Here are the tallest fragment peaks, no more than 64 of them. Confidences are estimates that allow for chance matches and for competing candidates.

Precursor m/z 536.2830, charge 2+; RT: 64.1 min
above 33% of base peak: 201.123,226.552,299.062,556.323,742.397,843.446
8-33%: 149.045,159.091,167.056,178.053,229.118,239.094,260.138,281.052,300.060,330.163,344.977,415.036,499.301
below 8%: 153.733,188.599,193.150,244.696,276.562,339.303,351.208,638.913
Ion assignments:
556.323 y5
201.123 a2
742.397 y6
843.446 y7
159.091 imm W
229.118 b2
499.301 y4
330.163 b3
Proposed peptide: DITWGPNIR, probability 70%; DITWGPNLR, probability 25%
I/L variants: identical fragment masses.
Neutral mass: 1070.551 Da

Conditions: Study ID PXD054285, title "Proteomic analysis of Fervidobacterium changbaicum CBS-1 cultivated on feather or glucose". Sample origin: Fervidobacterium changbaicum. Experimental condition: strain: CBS-1; genome: CP026721. Protein digestion was performed with trypsin. Instrument used: Orbitrap Exploris 480.